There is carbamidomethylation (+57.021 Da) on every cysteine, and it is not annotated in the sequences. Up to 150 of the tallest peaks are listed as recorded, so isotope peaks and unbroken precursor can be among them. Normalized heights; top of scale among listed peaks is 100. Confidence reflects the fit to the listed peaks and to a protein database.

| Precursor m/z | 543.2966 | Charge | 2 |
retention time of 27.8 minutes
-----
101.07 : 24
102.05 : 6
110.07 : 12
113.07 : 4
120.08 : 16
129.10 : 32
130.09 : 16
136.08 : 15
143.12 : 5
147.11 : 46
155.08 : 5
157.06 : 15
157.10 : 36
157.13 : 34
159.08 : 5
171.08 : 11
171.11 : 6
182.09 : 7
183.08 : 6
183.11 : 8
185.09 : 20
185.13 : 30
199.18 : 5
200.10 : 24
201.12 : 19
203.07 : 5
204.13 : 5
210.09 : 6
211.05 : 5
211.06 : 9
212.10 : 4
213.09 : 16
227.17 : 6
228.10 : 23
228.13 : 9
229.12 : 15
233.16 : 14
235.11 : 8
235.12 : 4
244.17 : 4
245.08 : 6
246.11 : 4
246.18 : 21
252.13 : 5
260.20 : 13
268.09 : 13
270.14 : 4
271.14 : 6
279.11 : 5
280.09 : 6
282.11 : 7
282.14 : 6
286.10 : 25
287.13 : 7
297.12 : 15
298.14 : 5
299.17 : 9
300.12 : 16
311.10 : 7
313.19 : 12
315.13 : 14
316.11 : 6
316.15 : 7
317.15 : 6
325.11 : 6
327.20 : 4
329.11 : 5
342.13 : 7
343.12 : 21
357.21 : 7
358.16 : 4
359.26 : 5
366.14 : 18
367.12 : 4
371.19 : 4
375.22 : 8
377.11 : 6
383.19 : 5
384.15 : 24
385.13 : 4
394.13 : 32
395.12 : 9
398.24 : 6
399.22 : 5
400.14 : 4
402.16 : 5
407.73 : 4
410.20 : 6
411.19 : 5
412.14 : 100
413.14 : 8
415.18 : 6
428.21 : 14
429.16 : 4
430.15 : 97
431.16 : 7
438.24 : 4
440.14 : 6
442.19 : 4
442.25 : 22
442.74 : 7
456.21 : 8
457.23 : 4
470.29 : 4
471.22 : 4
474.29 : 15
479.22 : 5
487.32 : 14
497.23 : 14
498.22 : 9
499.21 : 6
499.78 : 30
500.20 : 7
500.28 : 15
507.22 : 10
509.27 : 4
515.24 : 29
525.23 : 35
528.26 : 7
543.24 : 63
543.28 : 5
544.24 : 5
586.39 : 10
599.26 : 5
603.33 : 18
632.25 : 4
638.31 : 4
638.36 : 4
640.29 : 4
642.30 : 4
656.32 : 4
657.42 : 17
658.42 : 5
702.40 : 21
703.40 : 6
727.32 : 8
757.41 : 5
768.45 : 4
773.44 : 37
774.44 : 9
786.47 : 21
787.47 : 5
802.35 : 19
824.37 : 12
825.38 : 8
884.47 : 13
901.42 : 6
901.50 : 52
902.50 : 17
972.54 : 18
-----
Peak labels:
y1 +K	147.11
y2 +I	260.20
y3 +V	359.26
y4 +Q	487.32
y5 +V	586.39
y6 +A	657.42
y7 +E	786.47
y8 +D	901.50
y9^2 +P	499.78
b2 +SP	185.09
b3 +D	300.12
b4 +E	429.16
b5 +A	500.20
b6 +V	599.26
b7 +Q	727.32
y1-18	129.10
y1-17	130.09
y4-17	470.29
y7-18	768.45
y8-17	884.47
y8-18^2	442.25
b3-18	282.11
a2	157.10
int AVQ	299.17
int DEA	316.11
int VQV	327.20
int PDE	342.13
int AVQV	398.24
int DEAV	415.18
int EAVQ	428.21
int PDEAVQ	640.29
imm Q	101.07
imm E	102.05
y8-18^2 iso1	442.74
y9^2 iso1	500.28
y6 iso1	658.42
y7 iso1	787.47
y8 iso1	902.50
Proposed peptide: SPDEAVQVIK 0.99
Modifications: none
Theoretical neutral mass: 1084.5764 Da
Share of listed intensity explained: 28%
Cleavages seen: 9 of 9
Precursor neutral mass: 1084.579 Da

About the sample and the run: The analysed material came from Actinia fragacea. Recorded for this sample: extract: SDT buffer protein extract, trypsin digest. The protease here was trypsin. Acquisition instrument: Q Exactive HF.